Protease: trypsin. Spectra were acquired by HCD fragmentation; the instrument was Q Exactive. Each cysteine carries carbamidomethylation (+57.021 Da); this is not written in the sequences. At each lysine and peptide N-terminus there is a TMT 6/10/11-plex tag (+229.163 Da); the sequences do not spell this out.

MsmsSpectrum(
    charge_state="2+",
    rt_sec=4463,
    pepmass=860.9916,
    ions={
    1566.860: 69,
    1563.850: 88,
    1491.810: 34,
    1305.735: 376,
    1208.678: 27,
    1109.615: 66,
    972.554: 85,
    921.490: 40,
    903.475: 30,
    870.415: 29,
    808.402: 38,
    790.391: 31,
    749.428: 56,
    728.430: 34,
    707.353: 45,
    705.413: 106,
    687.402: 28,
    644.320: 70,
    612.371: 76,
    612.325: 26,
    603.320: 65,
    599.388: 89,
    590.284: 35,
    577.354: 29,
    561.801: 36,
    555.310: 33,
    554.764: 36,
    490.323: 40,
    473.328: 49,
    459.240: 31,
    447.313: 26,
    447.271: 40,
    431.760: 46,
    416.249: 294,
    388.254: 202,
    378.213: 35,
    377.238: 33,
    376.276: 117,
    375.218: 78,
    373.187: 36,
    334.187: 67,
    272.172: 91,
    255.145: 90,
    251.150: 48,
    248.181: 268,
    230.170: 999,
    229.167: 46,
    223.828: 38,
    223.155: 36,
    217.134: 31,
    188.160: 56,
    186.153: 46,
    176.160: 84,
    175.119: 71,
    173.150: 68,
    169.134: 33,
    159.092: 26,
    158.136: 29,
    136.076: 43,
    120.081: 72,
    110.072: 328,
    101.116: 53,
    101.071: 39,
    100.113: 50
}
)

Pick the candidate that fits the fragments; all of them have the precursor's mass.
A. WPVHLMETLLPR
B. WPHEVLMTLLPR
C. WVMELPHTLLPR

Option A, WPVHLMETLLPR. Matching the b and y ions to the spectrum gives 14 for A, 8 for B and 7 for C.

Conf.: secure, 99%
Peak identities: 110.072 [imm(H)]; 159.092 [imm(W)]; 175.119 [y1]; 230.170 [intact tag]; 255.145 [y2-NH3]; 272.172 [y2]; 334.187 [int(PVH)]; 388.254 [a1]; 416.249 [b1]; 447.271 [int(PVHL)]; 555.310 [y9++]; 561.801 [b7++]; 599.388 [y5]; 603.320 [b8-H2O++]; 612.325 [b8++]; 612.371 [b3]; 707.353 [int(PVHLME)]; 728.430 [y6]; 749.428 [b4]; 972.554 [y8]; 1109.615 [y9]; 1208.678 [y10]; 1305.735 [y11]